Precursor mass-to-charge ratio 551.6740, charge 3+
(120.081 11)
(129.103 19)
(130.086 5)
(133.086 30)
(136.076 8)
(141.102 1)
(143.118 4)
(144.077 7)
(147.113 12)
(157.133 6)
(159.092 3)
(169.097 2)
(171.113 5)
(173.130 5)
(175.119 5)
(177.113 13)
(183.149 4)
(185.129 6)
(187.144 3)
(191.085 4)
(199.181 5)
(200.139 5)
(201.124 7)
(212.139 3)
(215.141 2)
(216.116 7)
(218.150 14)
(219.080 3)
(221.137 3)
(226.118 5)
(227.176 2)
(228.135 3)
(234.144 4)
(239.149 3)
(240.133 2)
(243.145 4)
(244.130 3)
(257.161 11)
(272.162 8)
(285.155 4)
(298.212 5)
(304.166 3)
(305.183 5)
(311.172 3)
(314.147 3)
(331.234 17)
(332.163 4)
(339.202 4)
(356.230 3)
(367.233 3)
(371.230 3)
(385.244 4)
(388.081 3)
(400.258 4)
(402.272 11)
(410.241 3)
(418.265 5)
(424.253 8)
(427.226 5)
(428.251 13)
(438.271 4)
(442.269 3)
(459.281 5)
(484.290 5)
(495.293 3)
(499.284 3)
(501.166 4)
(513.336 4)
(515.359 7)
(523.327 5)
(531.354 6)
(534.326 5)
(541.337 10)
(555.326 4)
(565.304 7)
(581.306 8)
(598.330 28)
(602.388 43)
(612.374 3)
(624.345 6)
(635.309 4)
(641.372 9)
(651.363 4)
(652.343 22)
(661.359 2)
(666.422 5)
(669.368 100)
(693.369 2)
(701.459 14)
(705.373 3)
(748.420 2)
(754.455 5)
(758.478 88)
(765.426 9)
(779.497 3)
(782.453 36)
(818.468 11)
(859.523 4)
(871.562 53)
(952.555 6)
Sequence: NKLGANAILGVSLAIAK (secure)
Molecular formula: C74H133N21O21
Monoisotopic mass: 1651.9985 Da
Error: +1.0 ppm
Intensity explained: 66%
Protein: Enolase (BJF96_g7533, A0A2J8FR21)
Protein's organism: Verticillium dahliae
Neutral mass: 1652.000 Da
Annotated peaks: 147.113: y1 +K, 218.150: y2 +A, 331.234: y3 +I, 402.272: y4 +A, 515.359: y5 +L, 602.388: y6 +S, 701.459: y7 +V, 758.478: y8 +G, 871.562: y9 +L, 243.145: b2 +NK, 356.230: b3 +L, 484.290: b5 +GA, 598.330: b6 +N, 669.368: b7 +A, 782.453: b8 +I, 952.555: b10 +LG, 129.103: y1-H2O, 130.086: y1-NH3, 200.139: y2-H2O, 201.124: y2-NH3, 385.244: y4-NH3, 371.230: y8-NH3^2, 612.374: y13-NH3^2, 226.118: b2-NH3, 339.202: b3-NH3, 581.306: b6-NH3, 651.363: b7-H2O, 652.343: b7-NH3, 765.426: b8-NH3, 641.372: a7, 754.455: a8, 143.118: internal LG-CO, 157.133: internal AI-CO, 171.113: internal LG, 185.129: internal AI, 199.181: internal IL-CO, 227.176: internal IL, 244.130: internal GVS, 272.162: internal SLA, 298.212: internal AIL, 314.147: internal GANA

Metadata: Derived from Verticillium dahliae JR2. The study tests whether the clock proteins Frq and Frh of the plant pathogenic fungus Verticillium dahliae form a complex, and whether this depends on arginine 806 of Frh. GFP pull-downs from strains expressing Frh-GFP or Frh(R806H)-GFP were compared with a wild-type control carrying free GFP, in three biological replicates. Sample details: strain: JR2; material: mycelium; medium: simulated xylem medium; time: 2 days; extract: GFP pull-down eluate. Proteins were cut into peptides with trypsin. The measurements were made on Q Exactive HF. The software merged each recognised isotope cluster into one peak at charge 1.